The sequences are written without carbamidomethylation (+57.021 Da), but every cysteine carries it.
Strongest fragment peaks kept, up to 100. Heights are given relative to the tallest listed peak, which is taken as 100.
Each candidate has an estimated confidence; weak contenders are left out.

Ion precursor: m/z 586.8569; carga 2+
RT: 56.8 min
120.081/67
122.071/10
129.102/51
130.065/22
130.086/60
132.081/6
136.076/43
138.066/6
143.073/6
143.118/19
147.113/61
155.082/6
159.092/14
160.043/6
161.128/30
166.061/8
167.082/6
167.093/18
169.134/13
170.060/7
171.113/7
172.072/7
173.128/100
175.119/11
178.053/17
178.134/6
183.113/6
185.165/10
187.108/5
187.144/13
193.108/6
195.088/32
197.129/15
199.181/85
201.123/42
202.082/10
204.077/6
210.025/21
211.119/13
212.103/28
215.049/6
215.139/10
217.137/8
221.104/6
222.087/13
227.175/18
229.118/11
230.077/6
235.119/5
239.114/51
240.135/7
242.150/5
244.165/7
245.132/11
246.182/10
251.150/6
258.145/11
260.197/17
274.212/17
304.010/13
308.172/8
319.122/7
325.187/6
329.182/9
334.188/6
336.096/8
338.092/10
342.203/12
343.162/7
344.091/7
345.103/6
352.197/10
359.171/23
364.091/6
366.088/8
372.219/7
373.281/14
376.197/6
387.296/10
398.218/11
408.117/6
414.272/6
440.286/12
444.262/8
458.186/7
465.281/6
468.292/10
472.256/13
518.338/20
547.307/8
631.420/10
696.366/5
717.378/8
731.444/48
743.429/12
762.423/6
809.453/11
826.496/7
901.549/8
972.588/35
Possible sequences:
- TVAGIPNFILK (prob. 99%)
Chemical formula: C56H93N13O14 | Cleavages seen: 7 of 10 | Source protein: Focadhesin (FOCAD, Q5VW36) | Protein positions: 809-819 | Organism: Homo sapiens
Peak annotations:
- 120.081: imm(F)
- 129.102: y1-18
- 130.086: y1-17
- 147.113: y1
- 173.128: a2
- 183.113: b2-18
- 201.123: b2
- 242.150: int. AGI
- 244.165: a3
- 260.197: y2
- 325.187: int. IPN
- 329.182: b4
- 359.171: int. PNF
- 373.281: y3
- 472.256: int. IPNF
- 731.444: y6
- 901.549: y8
- 972.588: y9

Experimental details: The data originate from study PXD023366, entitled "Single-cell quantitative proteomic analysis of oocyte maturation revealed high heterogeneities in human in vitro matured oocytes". Organism of origin: Homo sapiens. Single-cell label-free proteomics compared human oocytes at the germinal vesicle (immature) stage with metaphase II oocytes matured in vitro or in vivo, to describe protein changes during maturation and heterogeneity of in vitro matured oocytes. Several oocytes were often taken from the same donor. Recorded for this sample: material: oocyte (single cell); time: metaphase II; treatment: in vitro maturation. The peptides result from digestion with trypsin. Instrument: Q Exactive HF (fragmentation by HCD).